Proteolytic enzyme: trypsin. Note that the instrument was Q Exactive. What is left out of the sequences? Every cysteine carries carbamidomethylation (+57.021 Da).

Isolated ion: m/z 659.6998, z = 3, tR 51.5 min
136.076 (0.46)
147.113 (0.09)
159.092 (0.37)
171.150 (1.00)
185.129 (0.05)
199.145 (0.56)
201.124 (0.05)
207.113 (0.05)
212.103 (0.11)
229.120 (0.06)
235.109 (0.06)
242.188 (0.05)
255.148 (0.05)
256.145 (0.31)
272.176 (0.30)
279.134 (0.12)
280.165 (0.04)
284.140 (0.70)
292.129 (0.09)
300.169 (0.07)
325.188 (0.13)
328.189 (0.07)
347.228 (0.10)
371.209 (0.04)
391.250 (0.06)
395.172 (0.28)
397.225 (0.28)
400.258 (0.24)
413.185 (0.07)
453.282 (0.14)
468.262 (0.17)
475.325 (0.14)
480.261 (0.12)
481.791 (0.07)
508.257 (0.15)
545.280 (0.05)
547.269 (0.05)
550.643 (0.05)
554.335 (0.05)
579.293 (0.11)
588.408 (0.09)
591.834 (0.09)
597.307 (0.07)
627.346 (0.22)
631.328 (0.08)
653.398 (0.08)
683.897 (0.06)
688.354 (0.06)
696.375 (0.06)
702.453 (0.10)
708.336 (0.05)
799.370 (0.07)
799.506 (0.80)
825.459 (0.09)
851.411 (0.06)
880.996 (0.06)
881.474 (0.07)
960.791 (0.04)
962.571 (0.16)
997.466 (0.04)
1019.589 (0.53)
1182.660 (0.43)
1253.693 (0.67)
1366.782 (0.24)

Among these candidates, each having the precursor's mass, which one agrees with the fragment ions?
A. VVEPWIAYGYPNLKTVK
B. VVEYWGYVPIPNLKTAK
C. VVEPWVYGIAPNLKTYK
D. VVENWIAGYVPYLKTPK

Option A. Matched b and y ions by option: 19 for A, 4 for B, 6 for C and 4 for D.

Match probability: 99%
Peak identities: 171.150: a2, 799.506: y7, 284.140: int. PW, 1253.693: y11, 199.145: b2, 1019.589: y9, 136.076: Imm-Y, 1182.660: y10, 159.092: Imm-W, 256.145: int. PW-CO, 395.172: int. EPW-H2O, 397.225: int. PWI, 400.258: y7++, 1366.782: y12, 627.346: y11++, 468.262: int. PWIA, 962.571: y8, 453.282: int. PNLK, 475.325: y4, 325.188: int. PNL, 212.103: int. PN, 347.228: y3, 702.453: y6, 147.113: y1, 292.129: int. AYG, 588.408: y5, 825.459: y14++, 591.834: y10++, 631.328: int. PWIAY, 653.398: int. PNLKTV, 413.185: int. EPW, 481.791: y8++, 328.189: b3, 881.474: y15-NH3++, 235.109: int. AY, 229.120: int. VE, 683.897: y12++, 391.250: y7-H2O++, 207.113: int. AY-CO, 185.129: int. IA, 554.335: int. PNLKT, 201.124: int. TV, 242.188: int. LK, 550.643: y14+++, 371.209: int. WIA